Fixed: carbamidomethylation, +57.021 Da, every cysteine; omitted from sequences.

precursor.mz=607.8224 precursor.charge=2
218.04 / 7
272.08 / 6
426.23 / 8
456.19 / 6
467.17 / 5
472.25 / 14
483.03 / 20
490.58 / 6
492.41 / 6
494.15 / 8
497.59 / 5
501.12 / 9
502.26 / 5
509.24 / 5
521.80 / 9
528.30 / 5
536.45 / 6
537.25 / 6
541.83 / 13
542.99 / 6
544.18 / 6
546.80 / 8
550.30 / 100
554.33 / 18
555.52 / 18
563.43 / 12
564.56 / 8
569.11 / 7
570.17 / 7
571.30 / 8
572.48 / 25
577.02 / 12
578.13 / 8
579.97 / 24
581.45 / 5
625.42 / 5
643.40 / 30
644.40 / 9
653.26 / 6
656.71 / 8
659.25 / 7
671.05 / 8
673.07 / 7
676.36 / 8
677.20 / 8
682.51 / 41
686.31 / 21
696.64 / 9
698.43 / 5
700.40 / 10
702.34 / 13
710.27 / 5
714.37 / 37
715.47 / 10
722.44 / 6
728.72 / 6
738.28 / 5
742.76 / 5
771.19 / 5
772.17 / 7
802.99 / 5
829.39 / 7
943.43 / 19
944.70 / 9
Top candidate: DGVNDAPSLKKA, 0.99
Modified residues: none
Monoisotopic mass: 1213.6303 Da
Precursor error: -0.0 ppm
Explained intensity: 41%
Backbone bonds with an ion: 8 of 11
Precursor neutral mass: 1213.630 Da
Order taken from the database: P7-K10
Marked peaks: y2 218.04; b3 272.08; y9^2 472.25; b5-H2O 483.03; b5 501.12; y10^2 521.80; y5-H2O 528.30; y11^2 550.30; b11^2 563.43; y6-H2O 625.42; y6 643.40; y6 isotope 644.40; y7 714.37; y7 isotope 715.47; b8-H2O 738.28; y8 829.39; y9 943.43

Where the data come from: This sample is of Schizosaccharomyces pombe OY26 origin. Sample details: strain: oy26; material: whole cell lysate; extract: in-gel digest with AspN. Protein digestion was performed with Asp-N. Instrument: LTQ Orbitrap Elite; fragmentation: CID. Low-resolution MS/MS; allow 0.5 m/z on fragment masses.